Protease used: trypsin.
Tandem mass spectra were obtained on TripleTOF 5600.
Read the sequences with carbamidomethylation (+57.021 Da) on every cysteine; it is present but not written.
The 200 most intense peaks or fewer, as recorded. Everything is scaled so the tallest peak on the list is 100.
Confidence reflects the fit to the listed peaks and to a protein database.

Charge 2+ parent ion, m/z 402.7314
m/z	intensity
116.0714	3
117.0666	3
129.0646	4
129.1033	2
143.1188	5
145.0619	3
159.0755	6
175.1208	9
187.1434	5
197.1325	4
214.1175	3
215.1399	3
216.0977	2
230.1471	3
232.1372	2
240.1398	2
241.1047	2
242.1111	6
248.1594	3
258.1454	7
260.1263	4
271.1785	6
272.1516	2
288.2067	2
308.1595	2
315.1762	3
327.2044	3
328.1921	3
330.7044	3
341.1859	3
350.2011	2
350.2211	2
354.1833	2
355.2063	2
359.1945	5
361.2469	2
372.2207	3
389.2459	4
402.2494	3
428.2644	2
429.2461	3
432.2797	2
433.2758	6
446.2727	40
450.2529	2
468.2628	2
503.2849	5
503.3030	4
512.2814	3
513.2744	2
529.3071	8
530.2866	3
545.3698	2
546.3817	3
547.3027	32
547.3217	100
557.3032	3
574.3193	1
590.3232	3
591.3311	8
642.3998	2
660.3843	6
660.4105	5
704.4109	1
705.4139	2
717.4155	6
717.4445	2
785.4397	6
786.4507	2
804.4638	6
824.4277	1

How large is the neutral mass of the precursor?
The expression (m/z − 1.00728) × 2 evaluates to 803.448 Da.

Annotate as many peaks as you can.
175.1208 = y1, 288.2067 = y2, 389.2459 = y3, 446.2727 = y4, 547.3217 = y5, 660.4105 = y6, 330.7044 = y6^2, 717.4155 = y7, 145.0619 = b2, 258.1454 = b3, 359.1945 = b4, 271.1785 = y2-17, 372.2207 = y3-17, 428.2644 = y4-18, 429.2461 = y4-17, 529.3071 = y5-18, 530.2866 = y5-17, 642.3998 = y6-18, 350.2011 = y7-18^2, 240.1398 = b3-18, 341.1859 = b4-18, 117.0666 = a2, 230.1471 = a3, 804.4638 = precursor, 159.0755 = internal-TG, 187.1434 = internal-IT-28, 197.1325 = internal-IT-18, 215.1399 = internal-IT, 242.1111 = internal-TGT-18, 260.1263 = internal-TGT

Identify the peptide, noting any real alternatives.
{"SGITGTLR": "99%"}

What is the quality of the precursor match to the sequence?
Compared with the calculated m/z (402.7323), the error amounts to -2.3 ppm.